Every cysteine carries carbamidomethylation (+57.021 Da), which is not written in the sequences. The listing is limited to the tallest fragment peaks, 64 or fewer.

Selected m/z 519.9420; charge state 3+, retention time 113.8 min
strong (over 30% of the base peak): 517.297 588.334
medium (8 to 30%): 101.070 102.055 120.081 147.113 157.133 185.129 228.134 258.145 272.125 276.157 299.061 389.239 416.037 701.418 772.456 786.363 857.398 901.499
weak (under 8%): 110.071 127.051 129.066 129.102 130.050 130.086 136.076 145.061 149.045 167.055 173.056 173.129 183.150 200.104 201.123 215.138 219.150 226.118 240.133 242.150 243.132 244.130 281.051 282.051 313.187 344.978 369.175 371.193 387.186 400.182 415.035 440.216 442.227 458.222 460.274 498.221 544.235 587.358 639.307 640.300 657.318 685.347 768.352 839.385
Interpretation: GDVQGSIEAIAGALEK (confident, 99%)
Modifications: none
Monoisotopic mass: 1556.8046 Da
Explained intensity: 77%
Residues the ladder does not order: G1-D2, G5-S6
What each peak is:
imm(Q)	101.070
imm(E)	102.055
internal AG	129.066
y1-H2O	129.102
y1-NH3	130.086
a2	145.061
y1	147.113
internal AI-CO	157.133
b2	173.056
internal SI-CO	173.129
internal AI	185.129
internal AGA	200.104
internal SI	201.123
internal IE-CO	215.138
internal VQ	228.134
internal IAG	242.150
internal IE	243.132
a3	244.130
y2-H2O	258.145
b3	272.125
y2	276.157
internal AIAG	313.187
internal GALE	371.193
internal GSIE	387.186
y3	389.239
b4	400.182
y4	460.274
y5	517.297
b6	544.235
y6	588.334
b7-H2O	639.307
b7	657.318
y7	701.418
b8-H2O	768.352
y8	772.456
b8	786.363
b9-H2O	839.385
b9	857.398
y9	901.499

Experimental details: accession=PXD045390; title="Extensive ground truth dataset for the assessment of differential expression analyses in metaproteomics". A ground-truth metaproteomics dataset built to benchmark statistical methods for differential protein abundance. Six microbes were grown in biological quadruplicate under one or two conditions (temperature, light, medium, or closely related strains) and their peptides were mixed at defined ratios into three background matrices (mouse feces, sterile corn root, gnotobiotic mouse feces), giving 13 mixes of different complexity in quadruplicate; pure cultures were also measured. enzyme=trypsin. Spectra were acquired by HCD fragmentation; the instrument was Orbitrap Exploris 480.